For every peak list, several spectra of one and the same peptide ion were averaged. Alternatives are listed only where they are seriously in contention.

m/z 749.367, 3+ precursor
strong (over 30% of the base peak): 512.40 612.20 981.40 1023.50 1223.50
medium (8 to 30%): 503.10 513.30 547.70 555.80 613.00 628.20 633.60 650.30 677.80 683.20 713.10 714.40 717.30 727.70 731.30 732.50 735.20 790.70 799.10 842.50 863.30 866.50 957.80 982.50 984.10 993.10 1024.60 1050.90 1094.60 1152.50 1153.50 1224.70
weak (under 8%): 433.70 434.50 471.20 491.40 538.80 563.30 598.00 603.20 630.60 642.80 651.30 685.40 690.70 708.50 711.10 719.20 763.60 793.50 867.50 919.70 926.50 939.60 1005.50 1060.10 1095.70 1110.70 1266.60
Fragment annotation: 563.30 [y5]; 650.30 [y6 +S]; 926.50 [y8 +YL]; 1023.50 [y9 +P]; 512.40 [y9 2+]; 1152.50 [y10 +E]; 633.60 [y11 2+ +L]; 866.50 [b7]; 433.70 [b7 2+]; 981.40 [b8 +D]; 491.40 [b8 2+]; 1094.60 [b9 +L]; 547.70 [b9 2+]; 1223.50 [b10 +E]; 612.20 [b10 2+]; 799.10 [b13 2+ +PYL]; 842.50 [b14 2+ +S]; 957.80 [b16 2+ +ET]; 993.10 [b17 2+ +A]; 1050.90 [b18 2+ +D]; 1005.50 [y9-H2O]; 538.80 [b9-H2O 2+]; 984.10 [b17-H2O 2+]; 651.30 [y6 iso1]; 867.50 [b7 iso1]; 982.50 [b8 iso1]; 1024.60 [y9 iso1]; 1095.70 [b9 iso1]; 1153.50 [y10 iso1]; 1224.70 [b10 iso1]
Match: HEFPLEIDLEPYLSETADK [99%]
Share of listed intensity explained: 65%
Protein: Ubiquitin carboxyl-terminal hydrolase 15 (ubp15, Q9UTT1)
Residues: 441-459

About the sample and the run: The origin of the sample is Schizosaccharomyces pombe. The data were collected using CID fragmentation. The fragment scans are low resolution (about ±0.5 m/z).